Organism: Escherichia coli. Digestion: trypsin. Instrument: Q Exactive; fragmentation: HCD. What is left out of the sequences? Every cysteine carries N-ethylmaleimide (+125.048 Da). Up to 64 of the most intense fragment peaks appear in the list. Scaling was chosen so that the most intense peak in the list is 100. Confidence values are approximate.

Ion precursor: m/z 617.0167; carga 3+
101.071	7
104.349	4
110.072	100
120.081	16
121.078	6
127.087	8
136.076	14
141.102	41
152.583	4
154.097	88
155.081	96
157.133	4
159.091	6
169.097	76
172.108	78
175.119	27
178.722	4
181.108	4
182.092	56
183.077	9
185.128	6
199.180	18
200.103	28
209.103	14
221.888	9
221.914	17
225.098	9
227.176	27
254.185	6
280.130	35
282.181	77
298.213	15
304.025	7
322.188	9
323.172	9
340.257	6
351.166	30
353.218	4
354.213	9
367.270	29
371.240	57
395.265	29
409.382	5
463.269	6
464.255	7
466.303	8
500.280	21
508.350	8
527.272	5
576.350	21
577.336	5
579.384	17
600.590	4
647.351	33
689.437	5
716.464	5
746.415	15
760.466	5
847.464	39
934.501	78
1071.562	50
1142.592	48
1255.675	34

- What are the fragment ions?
  175.119 y(1) +R; 371.240 y(3) +PV; 500.280 y(4) +E; 647.351 y(5) +F; 746.415 y(6) +V; 847.464 y(7) +T; 934.501 y(8) +S; 1071.562 y(9) +H; 1142.592 y(10) +A; 1255.675 y(11) +I; 200.103 b(2) +QA; 354.213 y(3)-NH3; 527.272 y(9)-H2O++; 182.092 b(2)-H2O; 183.077 b(2)-NH3; 280.130 b(3)-NH3; 351.166 b(4)-NH3; 463.269 b(5)-H2O; 576.350 b(6)-H2O; 577.336 b(6)-NH3; 689.437 b(7)-H2O; 760.466 b(8)-H2O; 101.071 a(1); 172.108 a(2); 141.102 int AP-CO; 157.133 int AL-CO; 169.097 int AP; 181.108 int AH-CO; 185.128 int AL; 199.180 int LI-CO; 209.103 int AH; 225.098 int HS; 227.176 int LI; 282.181 int PAL; 298.213 int ALI; 322.188 int IAH; 340.257 int LII; 353.218 int APAL; 395.265 int PALI; 508.350 int PALII; 579.384 int PALIIA; 110.072 imm H; 120.081 imm F

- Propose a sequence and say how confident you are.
  QAPALIIAHSTVFEPVR (0.99)